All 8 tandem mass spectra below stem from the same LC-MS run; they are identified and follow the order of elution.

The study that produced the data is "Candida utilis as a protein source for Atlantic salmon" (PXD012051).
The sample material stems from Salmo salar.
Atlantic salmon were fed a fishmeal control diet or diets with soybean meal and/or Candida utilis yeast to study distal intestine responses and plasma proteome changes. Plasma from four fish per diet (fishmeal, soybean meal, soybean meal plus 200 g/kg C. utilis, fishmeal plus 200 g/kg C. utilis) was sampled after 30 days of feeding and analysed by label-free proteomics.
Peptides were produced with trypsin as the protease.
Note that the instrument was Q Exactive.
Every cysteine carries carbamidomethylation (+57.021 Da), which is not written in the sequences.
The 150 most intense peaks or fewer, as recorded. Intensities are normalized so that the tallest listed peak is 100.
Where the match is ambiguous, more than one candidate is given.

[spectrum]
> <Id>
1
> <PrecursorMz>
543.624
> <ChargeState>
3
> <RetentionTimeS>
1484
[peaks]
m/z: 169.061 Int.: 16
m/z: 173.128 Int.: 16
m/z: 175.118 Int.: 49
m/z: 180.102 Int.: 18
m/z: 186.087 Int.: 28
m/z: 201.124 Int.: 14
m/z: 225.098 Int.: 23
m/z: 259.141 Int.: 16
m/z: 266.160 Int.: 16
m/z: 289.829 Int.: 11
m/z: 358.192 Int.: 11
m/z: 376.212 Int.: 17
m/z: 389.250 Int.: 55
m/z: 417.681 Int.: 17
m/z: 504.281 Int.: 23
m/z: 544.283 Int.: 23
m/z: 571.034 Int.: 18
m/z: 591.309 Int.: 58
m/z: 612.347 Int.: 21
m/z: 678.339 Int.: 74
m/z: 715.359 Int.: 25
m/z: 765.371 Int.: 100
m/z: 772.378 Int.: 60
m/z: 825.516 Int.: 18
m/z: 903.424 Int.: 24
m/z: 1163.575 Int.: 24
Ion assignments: 173.128 a2 | 175.118 y1 | 201.124 b2 | 225.098 internal-SH | 259.141 y2-NH3 | 266.160 internal-HK | 376.212 b7++ | 389.250 y3 | 504.281 y4 | 591.309 y5 | 678.339 y6 | 765.371 y7 | 1163.575 y11
Top candidate: ISHKPSTLSSSDITR
P(correct): 99%
Other possibilities: none found
Formula: C68H117N21O25
Calculated monoisotopic mass: 1627.8529 Da
Neutral mass: 1627.850 Da
Residues whose order the peaks leave open: I1-S2, H3-K4, P5-T7, I13-T14

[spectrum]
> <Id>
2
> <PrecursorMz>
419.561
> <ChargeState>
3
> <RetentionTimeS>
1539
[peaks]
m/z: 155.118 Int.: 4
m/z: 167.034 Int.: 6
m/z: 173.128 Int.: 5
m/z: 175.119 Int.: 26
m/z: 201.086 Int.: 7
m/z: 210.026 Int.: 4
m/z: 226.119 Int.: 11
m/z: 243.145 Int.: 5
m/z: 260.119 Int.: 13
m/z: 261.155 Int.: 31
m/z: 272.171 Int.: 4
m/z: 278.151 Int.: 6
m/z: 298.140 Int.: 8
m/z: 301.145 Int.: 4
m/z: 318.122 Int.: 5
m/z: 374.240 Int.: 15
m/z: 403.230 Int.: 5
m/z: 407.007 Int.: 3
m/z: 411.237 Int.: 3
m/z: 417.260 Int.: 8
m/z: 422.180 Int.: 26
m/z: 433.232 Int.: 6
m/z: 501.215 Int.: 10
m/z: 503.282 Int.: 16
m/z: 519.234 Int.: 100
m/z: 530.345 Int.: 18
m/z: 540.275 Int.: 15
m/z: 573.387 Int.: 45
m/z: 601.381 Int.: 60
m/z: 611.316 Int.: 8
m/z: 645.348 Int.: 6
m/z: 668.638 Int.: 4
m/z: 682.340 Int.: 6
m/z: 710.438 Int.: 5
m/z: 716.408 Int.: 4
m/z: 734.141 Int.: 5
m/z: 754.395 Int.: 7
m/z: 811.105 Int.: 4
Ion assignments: 175.119 y1 | 260.119 y4++ | 318.122 y2-NH3 | 417.260 b3 | 422.180 y3 | 519.234 y4 | 530.345 b4 | 573.387 a5 | 601.381 b5
Top candidate: RLFLAHPSCR
P(correct): 99%
Other possibilities: none found
Formula: C55H89N19O13S
Calculated monoisotopic mass: 1255.6608 Da
Neutral mass: 1255.661 Da
Residues whose order the peaks leave open: R1-F3, S8-C9

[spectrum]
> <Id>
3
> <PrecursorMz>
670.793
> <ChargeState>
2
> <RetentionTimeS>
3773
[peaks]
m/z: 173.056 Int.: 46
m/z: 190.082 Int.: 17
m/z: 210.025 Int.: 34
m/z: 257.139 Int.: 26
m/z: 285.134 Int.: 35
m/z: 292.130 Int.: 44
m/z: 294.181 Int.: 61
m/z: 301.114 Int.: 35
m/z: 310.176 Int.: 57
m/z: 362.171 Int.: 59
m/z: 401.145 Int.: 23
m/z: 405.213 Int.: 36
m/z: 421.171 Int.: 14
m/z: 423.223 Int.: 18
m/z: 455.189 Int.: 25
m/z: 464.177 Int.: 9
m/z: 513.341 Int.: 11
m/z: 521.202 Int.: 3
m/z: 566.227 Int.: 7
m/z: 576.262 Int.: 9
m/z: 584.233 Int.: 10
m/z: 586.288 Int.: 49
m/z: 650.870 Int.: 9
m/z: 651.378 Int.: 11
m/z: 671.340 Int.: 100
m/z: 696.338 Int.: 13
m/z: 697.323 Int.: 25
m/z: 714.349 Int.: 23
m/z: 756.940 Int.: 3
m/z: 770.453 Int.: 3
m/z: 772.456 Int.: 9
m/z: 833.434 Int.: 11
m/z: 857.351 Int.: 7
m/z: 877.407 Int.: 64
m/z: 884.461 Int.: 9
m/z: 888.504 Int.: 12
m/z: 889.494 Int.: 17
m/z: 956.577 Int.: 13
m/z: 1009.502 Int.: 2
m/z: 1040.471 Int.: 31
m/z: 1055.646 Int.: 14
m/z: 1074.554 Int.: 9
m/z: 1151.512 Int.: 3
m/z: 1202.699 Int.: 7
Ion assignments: 173.056 b2 | 292.130 internal-QY | 294.181 y2 | 301.114 b3 | 405.213 y3-H2O | 421.171 internal-QYE | 423.223 y3 | 455.189 internal-QYY | 464.177 b4 | 584.233 internal-YQYE | 586.288 y4 | 696.338 y5-H2O | 697.323 y5-NH3 | 714.349 y5 | 877.407 y6 | 1040.471 y7 | 1151.512 y8-NH3
Top candidate: GDQYYQYEFK
P(correct): 99%
Other possibilities: none found
Formula: C63H81N13O20
Calculated monoisotopic mass: 1339.5721 Da
Neutral mass: 1339.571 Da
Residues whose order the peaks leave open: G1-D2, F9-K10
Likely co-fragmented peptide: HFVALSTAGPLVK/2 at m/z 670.39, with 285.134 b2 | 513.341 y5 | 772.456 y8 | 884.461 b9 | 956.577 y10 | 1055.646 y11

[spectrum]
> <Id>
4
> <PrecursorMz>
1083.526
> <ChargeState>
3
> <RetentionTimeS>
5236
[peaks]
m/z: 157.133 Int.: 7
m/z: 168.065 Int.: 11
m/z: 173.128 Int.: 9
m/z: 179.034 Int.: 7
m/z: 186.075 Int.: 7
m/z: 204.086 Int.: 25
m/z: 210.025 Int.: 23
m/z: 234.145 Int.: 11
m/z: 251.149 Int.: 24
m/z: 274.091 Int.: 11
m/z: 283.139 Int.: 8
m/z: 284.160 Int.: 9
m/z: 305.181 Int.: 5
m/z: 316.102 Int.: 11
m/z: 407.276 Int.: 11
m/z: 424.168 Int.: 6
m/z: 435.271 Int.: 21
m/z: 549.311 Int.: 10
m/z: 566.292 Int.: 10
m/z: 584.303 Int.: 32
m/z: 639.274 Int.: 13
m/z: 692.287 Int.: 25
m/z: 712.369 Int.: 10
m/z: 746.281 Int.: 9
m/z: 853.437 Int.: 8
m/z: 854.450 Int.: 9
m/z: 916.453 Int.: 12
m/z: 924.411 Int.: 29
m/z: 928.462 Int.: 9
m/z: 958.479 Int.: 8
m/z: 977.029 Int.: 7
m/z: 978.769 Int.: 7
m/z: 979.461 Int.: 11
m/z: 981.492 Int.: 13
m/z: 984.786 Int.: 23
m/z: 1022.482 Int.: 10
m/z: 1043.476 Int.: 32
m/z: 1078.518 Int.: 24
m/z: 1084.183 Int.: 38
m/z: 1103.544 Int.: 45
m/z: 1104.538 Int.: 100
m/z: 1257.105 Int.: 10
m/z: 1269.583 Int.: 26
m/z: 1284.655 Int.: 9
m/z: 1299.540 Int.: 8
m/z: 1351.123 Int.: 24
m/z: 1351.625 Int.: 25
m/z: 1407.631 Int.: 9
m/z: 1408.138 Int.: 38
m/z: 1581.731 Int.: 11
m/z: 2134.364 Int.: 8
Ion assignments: 157.133 a2 | 234.145 y2 | 305.181 y3 | 407.276 a4 | 435.271 b4 | 549.311 b5 | 639.274 y6 | 712.369 b6 | 924.411 y9 | 928.462 b8 | 1043.476 b9 | 1103.544 y20++ | 1407.631 y25++
Top candidate: AILHNYSEDPITVRVELMENGEVCSSASK
P(correct): 90%
Other possibilities: none found
Formula: C137H222N38O49S2
Calculated monoisotopic mass: 3247.5489 Da
Neutral mass: 3247.556 Da
Residues whose order the peaks leave open: A1-H4, S7-E8, P10-N20, G21-V23, C24-S26, S28-K29

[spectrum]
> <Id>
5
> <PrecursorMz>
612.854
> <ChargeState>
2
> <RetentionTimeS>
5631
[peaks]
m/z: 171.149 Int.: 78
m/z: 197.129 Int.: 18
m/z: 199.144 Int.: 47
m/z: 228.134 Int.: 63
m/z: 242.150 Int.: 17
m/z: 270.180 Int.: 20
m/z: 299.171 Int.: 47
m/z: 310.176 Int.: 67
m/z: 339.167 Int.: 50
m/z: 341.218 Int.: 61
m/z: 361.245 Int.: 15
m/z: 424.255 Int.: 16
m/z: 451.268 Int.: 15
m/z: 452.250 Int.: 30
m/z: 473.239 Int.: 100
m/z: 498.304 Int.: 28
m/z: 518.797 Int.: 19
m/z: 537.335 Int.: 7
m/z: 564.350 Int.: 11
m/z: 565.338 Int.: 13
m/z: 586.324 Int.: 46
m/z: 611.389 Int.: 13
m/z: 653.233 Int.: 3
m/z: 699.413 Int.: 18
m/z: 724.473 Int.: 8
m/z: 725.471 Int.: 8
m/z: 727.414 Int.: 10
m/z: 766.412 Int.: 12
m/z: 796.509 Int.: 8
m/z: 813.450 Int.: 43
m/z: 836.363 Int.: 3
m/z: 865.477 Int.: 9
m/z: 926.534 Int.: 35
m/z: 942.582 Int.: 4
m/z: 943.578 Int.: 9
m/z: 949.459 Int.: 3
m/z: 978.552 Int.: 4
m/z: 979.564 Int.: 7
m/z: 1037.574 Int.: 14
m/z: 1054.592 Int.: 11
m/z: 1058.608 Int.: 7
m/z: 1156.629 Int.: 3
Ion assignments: 299.171 b3 | 310.176 y2 | 341.218 internal-LNL | 473.239 y3 | 586.324 y4 | 699.413 y5 | 813.450 y6 | 926.534 y7 | 1037.574 y8-NH3 | 1054.592 y8
Top candidate: GLQLNLIYYK
P(correct): 99%
Other possibilities: none found
Formula: C59H93N13O15
Calculated monoisotopic mass: 1223.6914 Da
Neutral mass: 1223.693 Da
Residues whose order the peaks leave open: G1-L2, Y9-K10
Likely co-fragmented peptide: VVAVQYDDFALIHTIK/3 at m/z 611.34, with 199.144 b2 | 270.180 b3 | 361.245 y3 | 498.304 y4 | 611.389 y5 | 724.473 y6 | 942.582 y8

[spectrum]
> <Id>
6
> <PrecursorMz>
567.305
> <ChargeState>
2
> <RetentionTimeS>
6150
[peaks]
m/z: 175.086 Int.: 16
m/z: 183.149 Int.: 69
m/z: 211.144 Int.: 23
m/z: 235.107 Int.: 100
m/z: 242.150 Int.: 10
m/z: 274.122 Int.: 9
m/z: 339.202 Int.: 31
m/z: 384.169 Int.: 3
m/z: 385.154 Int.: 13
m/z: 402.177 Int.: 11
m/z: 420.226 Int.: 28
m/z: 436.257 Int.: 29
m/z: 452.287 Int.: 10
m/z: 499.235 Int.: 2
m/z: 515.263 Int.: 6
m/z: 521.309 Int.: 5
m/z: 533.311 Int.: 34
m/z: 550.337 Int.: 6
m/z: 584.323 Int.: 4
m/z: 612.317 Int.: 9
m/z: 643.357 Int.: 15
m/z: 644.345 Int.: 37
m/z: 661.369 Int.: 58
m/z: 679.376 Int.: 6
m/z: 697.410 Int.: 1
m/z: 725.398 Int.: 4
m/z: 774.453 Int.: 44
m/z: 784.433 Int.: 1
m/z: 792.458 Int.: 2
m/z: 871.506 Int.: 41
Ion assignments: 183.149 internal-PI-CO | 211.144 internal-PI | 235.107 a2 | 242.150 internal-IQ | 274.122 internal-LC | 339.202 internal-PIQ | 402.177 internal-QLC | 420.226 y3 | 436.257 y7++ | 452.287 internal-PIQL | 515.263 internal-IQLC | 533.311 y4 | 612.317 internal-PIQLC | 644.345 y5-NH3 | 661.369 y5 | 725.398 internal-PIQLCL | 774.453 y6 | 871.506 y7
Top candidate: DFPIQLCLK
P(correct): 99%
Other possibilities: none found
Formula: C52H84N12O14S
Calculated monoisotopic mass: 1132.5951 Da
Neutral mass: 1132.595 Da
Residues whose order the peaks leave open: D1-F2, C7-K9

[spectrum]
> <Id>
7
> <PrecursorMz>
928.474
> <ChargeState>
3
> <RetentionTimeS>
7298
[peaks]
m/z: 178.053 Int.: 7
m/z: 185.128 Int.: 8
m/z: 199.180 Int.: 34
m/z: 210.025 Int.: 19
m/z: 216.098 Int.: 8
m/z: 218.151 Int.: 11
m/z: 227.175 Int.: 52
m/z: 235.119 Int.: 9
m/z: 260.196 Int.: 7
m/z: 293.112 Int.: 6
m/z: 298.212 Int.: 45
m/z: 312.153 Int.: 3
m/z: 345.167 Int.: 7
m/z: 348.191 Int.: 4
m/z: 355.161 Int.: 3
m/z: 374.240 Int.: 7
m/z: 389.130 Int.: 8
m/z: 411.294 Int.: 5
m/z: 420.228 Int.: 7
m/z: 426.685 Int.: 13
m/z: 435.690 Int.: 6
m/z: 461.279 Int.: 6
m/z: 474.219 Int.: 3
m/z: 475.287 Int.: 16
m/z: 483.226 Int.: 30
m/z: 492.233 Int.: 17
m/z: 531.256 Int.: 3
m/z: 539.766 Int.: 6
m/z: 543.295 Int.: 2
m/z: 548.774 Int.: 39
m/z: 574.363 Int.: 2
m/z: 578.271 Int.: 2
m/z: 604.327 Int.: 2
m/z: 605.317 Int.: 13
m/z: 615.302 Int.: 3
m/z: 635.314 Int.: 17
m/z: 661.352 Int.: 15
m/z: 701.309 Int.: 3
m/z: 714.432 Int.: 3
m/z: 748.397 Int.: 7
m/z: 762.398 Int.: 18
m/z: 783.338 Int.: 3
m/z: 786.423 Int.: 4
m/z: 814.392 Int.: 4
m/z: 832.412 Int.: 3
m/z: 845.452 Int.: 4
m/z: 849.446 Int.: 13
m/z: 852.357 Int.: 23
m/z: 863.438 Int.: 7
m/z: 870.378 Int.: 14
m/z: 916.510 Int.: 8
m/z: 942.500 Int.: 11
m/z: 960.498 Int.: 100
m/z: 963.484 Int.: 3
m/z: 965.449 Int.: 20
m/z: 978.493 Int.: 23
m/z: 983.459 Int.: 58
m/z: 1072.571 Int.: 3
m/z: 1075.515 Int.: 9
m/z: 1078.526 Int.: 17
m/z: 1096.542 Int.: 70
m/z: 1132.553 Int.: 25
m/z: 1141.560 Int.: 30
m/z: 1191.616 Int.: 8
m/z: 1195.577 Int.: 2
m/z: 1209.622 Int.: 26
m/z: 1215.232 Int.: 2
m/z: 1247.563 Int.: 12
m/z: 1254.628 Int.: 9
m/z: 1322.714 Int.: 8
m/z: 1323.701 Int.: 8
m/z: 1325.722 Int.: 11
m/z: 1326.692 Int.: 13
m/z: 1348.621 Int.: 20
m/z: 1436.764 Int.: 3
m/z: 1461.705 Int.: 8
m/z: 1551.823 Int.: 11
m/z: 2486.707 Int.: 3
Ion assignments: 199.180 internal-LL-CO | 216.098 internal-TN | 227.175 internal-LL | 235.119 b2 | 260.196 y2 | 345.167 b3-H2O | 348.191 internal-FSL | 355.161 internal-PQE | 374.240 y3 | 389.130 internal-TDGD | 426.685 b8-H2O++ | 435.690 b8++ | 461.279 internal-FSLL | 475.287 y4 | 483.226 b9-H2O++ | 492.233 b9++ | 539.766 b10-H2O++ | 548.774 b10++ | 604.327 y5 | 605.317 b11++ | 661.352 y6 | 762.398 y7 | 783.338 b7 | 852.357 b8-H2O | 863.438 y8 | 870.378 b8 | 942.500 y9-H2O | 960.498 y9 | 965.449 b9-H2O | 983.459 b9 | 1075.515 y10 | 1078.526 b10-H2O | 1096.542 b10 | 1132.553 y11 | 1191.616 b11-H2O | 1209.622 b11 | 1247.563 y12 | 1322.714 b12 | 1348.621 y13 | 1461.705 y14
Top candidate: HPQEGSFSLLILLTDGDPTTGETNLK
P(correct): 99%
Other possibilities: none found
Formula: C122H195N31O43
Calculated monoisotopic mass: 2782.4025 Da
Neutral mass: 2782.400 Da
Residues whose order the peaks leave open: H1-P2, Q3-F7, L25-K26

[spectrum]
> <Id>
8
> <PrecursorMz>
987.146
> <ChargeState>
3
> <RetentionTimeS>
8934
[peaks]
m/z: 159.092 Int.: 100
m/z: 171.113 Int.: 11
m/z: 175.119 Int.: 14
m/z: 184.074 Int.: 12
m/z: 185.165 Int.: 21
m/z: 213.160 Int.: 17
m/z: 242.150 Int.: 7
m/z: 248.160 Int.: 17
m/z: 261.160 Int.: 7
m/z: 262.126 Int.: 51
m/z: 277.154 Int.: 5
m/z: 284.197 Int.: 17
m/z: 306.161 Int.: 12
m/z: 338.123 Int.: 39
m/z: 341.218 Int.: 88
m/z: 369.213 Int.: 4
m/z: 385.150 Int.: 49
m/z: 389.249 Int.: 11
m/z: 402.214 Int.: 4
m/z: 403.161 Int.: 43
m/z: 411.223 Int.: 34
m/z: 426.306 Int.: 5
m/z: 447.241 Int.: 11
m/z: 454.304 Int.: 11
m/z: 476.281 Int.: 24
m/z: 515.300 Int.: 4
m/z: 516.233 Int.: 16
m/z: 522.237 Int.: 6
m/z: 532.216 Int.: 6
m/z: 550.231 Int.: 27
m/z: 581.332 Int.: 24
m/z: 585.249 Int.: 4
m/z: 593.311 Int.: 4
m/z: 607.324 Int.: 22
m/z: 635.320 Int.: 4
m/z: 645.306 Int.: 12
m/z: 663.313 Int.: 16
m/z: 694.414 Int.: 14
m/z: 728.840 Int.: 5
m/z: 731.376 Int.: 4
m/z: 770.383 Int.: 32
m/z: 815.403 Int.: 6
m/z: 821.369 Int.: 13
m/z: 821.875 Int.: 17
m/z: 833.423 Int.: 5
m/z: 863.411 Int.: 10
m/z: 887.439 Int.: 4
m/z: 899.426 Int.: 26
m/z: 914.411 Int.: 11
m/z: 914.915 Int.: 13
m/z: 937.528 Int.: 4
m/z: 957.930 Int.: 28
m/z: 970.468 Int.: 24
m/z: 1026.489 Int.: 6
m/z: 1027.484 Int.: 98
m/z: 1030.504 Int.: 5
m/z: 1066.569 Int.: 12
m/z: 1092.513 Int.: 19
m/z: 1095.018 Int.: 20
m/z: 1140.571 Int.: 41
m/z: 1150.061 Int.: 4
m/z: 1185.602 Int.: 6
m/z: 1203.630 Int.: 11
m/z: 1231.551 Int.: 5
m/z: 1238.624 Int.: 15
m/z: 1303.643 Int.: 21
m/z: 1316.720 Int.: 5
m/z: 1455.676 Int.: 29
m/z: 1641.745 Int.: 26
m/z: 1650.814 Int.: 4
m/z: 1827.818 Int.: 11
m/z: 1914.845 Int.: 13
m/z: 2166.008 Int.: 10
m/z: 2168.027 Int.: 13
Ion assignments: 159.092 immonium W | 171.113 internal-IG | 185.165 internal-LV-CO | 213.160 internal-LV | 248.160 y2 | 261.160 internal-FL | 277.154 internal-IY | 284.197 internal-LIG | 385.150 b3-H2O | 403.161 b3 | 411.223 y3 | 447.241 internal-WFL | 522.237 a4 | 532.216 b4-H2O | 550.231 b4 | 581.332 y5 | 635.320 a5 | 645.306 b5-H2O | 663.313 b5 | 694.414 y6 | 815.403 b7-H2O | 821.369 y15++ | 821.875 y15++ iso1 | 833.423 b7 | 914.411 y16++ | 914.915 y16++ iso1 | 937.528 y8 | 957.930 y17++ | 1066.569 y9 | 1092.513 y20++ | 1238.624 y11 | 1455.676 y13 | 1641.745 y15 | 1827.818 y16 | 1914.845 y17 | 2166.008 y20-H2O
Top candidate: DTWFLIGLVSWGEGCGDEDKLGIYTK
P(correct): 99%
Other possibilities: none found
Formula: C135H199N31O42S
Calculated monoisotopic mass: 2958.4110 Da
Neutral mass: 2958.416 Da
Residues whose order the peaks leave open: D1-W3, L8-V9, G12-E13, G14-C15, G16-D17, D19-K20, G22-I23, T25-K26